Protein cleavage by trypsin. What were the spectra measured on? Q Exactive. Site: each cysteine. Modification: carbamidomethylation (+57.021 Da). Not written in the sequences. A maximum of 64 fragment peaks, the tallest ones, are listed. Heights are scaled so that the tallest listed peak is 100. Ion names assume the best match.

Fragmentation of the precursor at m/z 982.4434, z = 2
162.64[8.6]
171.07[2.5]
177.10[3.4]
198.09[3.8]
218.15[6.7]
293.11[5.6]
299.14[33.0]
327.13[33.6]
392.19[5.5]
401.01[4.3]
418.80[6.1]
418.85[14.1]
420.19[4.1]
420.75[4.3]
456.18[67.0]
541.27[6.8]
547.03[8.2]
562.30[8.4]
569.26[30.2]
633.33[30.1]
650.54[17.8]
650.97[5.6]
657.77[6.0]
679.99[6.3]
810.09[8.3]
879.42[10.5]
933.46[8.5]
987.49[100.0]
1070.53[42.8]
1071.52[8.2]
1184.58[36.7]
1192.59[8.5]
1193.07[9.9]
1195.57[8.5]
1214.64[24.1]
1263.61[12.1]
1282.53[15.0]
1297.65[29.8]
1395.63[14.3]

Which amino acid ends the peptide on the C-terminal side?
Lysine, written K.

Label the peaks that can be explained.
218.15 y2
562.30 y5
633.33 y6
987.49 y9
1282.53 y11
1395.63 y12
327.13 b2
456.18 b3
569.26 b4
1070.53 y10-H3PO4
1184.58 y11-H3PO4
1297.65 y12-H3PO4
879.42 b7-H3PO4
299.14 a2
541.27 a4
933.46 parent-H3PO4 2+
293.11 YE internal

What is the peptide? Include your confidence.
#1 YYEILNT(+79.97)PEQACALAK, probability 0.99

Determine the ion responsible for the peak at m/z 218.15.
That's y2 at m/z 218.15, in other words the last 2 residues (AK), charge 1+.

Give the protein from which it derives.
14-3-3 protein beta/alpha-A (LOC113050233, A0A6P6K944, Carassius auratus), residues 178 to 193 (other genes whose proteins hold it: 1).

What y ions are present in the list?
y2, y5, y6, y9, y11 and y12.